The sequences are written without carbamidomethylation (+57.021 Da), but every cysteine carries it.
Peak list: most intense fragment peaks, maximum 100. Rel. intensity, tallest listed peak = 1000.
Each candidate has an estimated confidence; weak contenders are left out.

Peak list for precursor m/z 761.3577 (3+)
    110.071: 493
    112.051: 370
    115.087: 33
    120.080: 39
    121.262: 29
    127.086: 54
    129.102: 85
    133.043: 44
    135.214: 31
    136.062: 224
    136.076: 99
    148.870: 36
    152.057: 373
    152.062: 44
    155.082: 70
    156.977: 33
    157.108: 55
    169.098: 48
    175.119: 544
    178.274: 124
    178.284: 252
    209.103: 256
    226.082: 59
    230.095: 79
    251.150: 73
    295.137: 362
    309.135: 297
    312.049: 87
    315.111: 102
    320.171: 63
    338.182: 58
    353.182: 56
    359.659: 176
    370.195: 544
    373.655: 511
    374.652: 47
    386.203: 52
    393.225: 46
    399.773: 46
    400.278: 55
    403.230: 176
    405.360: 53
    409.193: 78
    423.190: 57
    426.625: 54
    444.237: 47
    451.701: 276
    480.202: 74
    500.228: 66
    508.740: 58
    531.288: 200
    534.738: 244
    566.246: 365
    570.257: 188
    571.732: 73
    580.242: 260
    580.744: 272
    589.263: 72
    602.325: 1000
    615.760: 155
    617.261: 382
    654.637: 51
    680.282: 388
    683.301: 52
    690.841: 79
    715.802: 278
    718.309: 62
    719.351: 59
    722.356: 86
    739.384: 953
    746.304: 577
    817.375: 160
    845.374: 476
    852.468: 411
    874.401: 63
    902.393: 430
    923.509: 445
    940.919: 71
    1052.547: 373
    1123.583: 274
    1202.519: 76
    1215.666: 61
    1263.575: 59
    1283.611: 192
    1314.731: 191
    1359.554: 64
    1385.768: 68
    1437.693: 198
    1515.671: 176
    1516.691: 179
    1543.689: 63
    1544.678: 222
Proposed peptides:
- RYCHEVGPCAEALHAQVER - 0.99
Precursor error: +1.4 ppm
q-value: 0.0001
Protein: Myb-binding protein 1A (Mybbp1a, Q7TPV4)
Position in protein: 888-906
Neutral mass: 2281.051 Da
Peaks accounted for: 110.071: Imm-H, 127.086: internal GP-CO, 133.043: Imm-C(cam), 136.076: Imm-Y, 155.082: internal GP, 157.108: y(1)-H2O, 175.119: y(1), 209.103: internal HA, 251.150: internal LH, 309.135: b(4) 2+, 315.111: internal GPC, 320.171: b(2), 370.195: y(6) 2+, 373.655: b(5) 2+, 386.203: y(3)-NH3, 393.225: internal ALHA, 403.230: y(3), 423.190: b(6) 2+, 451.701: b(7) 2+, 480.202: b(3), 500.228: b(8) 2+, 531.288: y(4), 571.732: b(9)-NH3 2+, 580.242: b(9) 2+, 580.744: b(9) 2+ iso1, 589.263: a(4), 602.325: y(5), 615.760: b(10) 2+, 617.261: b(4), 680.282: b(11) 2+, 690.841: y(12) 2+, 715.802: b(12) 2+, 718.309: a(5), 719.351: y(13) 2+, 722.356: y(6)-NH3, 739.384: y(6), 746.304: b(5), 817.375: a(6), 845.374: b(6), 852.468: y(7), 874.401: a(7), 902.393: b(7), 923.509: y(8), 1052.547: y(9), 1123.583: y(10), 1283.611: y(11), 1359.554: b(11), 1437.693: y(13), 1543.689: b(13)

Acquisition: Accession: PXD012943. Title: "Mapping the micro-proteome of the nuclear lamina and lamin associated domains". Biological source: Mus musculus. Enzyme: trypsin. The peptide ions were fragmented by HCD; the mass spectrometer was LTQ Orbitrap.